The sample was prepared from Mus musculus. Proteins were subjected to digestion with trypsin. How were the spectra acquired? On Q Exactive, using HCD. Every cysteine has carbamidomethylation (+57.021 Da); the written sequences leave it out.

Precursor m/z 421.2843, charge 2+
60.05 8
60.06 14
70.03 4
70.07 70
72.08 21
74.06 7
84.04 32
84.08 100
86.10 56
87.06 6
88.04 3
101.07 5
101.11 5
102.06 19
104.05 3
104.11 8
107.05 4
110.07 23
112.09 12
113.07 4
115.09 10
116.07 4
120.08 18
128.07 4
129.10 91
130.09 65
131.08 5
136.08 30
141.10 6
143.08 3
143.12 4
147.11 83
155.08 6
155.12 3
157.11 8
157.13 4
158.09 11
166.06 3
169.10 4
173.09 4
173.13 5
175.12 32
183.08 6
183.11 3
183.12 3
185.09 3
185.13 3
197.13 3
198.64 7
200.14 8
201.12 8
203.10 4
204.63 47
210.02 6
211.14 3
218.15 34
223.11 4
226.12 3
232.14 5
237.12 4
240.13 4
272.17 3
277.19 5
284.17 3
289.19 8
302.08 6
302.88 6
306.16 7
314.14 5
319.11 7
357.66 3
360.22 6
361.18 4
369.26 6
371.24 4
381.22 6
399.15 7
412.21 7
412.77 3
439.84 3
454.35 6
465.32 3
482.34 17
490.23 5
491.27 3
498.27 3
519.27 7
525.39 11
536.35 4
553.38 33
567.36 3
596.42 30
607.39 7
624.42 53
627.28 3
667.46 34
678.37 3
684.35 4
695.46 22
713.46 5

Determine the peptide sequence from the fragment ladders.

Precursor: m/z 421.2843; charge: 2+; neutral mass: 840.554 Da.

Stepping through the y ions from the C-terminus, beginning from water plus a proton (19.018):
y1 147.11: +128.09 = K
y2 218.15: +71.04 = A
y3 289.19: +71.04 = A
y4 360.22: +71.03 = A
Remaining mass between the last y ion and MH+: 481.34 = a stretch that the mass alone does not identify

b ladder, starting at 1.007 for a proton, read from the N-terminus:
b? 369.26: +368.25 = a stretch that the mass alone does not identify
b? 482.34: +113.08 = L/I
b? 553.38: +71.04 = A
b? 624.42: +71.04 = A
b? 695.46: +71.04 = A
Mass difference, last b ion to MH+ minus H2O: 128.09 = K

That gives <368.25>LAAAK; these steps do not settle the rest. Leu and Ile weigh the same, so both are written L.

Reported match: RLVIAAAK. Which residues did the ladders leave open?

368.25 Da is RLV, whose residues add up to 368.254.
Calculated mass 840.555 Da; observed 840.554 Da.

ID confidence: probable
Labelled peaks: 84.08 is K-NH3 immonium; 129.10 is y(1)-H2O; 147.11 is y(1); 130.09 is y(1)-NH3; 86.10 is L/I immonium; 624.42 is b(6); 667.46 is a(7); 218.15 is y(2); 553.38 is b(5); 596.42 is a(6); 695.46 is b(7); 72.08 is V immonium; 482.34 is b(4); 112.09 is R-NH3 immonium; 525.39 is a(5); 201.12 is y(2)-NH3; 200.14 is y(2)-H2O; 289.19 is y(3); 607.39 is b(6)-NH3; 360.22 is y(4); 369.26 is b(3); 454.35 is a(4); 101.11 is K immonium; 277.19 is b(5)++; 536.35 is b(5)-NH3; 465.32 is b(4)-NH3; 412.77 is precursor-NH3++